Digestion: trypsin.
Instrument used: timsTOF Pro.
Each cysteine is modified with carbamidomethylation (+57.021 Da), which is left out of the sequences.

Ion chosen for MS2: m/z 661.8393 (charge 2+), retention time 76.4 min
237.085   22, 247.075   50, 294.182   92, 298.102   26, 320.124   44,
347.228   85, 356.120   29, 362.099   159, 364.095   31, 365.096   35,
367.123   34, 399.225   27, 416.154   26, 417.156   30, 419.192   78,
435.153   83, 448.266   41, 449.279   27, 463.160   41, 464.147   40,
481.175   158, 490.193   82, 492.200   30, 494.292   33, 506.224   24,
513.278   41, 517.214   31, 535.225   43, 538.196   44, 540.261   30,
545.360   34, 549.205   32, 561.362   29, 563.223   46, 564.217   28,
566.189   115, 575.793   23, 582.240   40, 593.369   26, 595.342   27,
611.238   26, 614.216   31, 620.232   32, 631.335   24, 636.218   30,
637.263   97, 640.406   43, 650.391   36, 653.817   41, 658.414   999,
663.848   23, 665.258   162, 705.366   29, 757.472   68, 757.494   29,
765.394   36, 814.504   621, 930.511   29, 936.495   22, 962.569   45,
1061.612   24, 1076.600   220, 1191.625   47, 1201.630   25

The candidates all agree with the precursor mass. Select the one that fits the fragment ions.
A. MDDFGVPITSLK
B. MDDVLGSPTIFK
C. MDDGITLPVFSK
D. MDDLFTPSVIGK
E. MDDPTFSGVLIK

A fits best. b and y ion matches: 11 for A, 5 for B, 4 for C, 4 for D and 4 for E.

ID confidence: confident, 99%
Fragment annotation:
658.414: y6
814.504: y8
1076.600: y10
665.258: b6
362.099: b3
566.189: b5
637.263: a6
347.228: y3
435.153: DDFG internal
419.192: DFGV internal
757.472: y7
247.075: b2
1191.625: y11
320.124: DFG internal
538.196: a5
640.406: y6-H2O
561.362: y5
399.225: PITS internal